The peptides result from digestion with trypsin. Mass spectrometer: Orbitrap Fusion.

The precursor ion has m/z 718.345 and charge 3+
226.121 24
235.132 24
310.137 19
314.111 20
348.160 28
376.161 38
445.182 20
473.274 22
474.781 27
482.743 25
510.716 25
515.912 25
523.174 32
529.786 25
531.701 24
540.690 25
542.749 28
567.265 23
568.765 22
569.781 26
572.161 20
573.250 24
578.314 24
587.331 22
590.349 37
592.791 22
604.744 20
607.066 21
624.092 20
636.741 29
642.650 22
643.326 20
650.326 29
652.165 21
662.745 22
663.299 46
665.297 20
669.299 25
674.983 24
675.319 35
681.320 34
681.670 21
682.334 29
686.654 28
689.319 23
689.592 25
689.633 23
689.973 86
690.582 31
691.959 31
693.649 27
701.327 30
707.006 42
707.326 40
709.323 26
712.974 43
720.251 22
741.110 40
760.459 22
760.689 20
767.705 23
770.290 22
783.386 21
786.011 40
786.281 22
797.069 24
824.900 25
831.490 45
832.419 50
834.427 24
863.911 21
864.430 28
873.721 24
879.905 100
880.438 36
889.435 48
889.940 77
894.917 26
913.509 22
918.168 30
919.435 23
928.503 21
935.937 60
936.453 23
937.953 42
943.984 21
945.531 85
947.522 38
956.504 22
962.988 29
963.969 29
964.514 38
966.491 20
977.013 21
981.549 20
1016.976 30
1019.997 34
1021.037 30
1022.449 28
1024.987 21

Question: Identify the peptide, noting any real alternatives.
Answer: NNFNDDFNNINAGLSDLKK - 0.99

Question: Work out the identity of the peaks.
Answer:
| m/z | ion |
|---|---|
| 945.531 | y9 |
| 889.940 | y16²⁺ isotope |
| 832.419 | y15²⁺ |
| 889.435 | y16²⁺ |
| 831.490 | y8 |
| 376.161 | b3 |
| 590.349 | y5 |
| 880.438 | y16-H2O²⁺ |
| 1019.997 | y18²⁺ |
| 962.988 | y17²⁺ |
| 348.160 | a3 |
| 578.314 | y11-NH3²⁺ |
| 473.274 | y9²⁺ |
| 720.251 | b6 |
| 760.459 | y7 |
| 928.503 | y9-NH3 |

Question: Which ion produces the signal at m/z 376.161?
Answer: The ion b3 accounts for m/z 376.161: the first 3 residues (NNF), charge 1+.

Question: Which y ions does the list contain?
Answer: y5, y7, y8, y9, y15, y16, y17 and y18.

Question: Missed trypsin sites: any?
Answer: 1: after K18.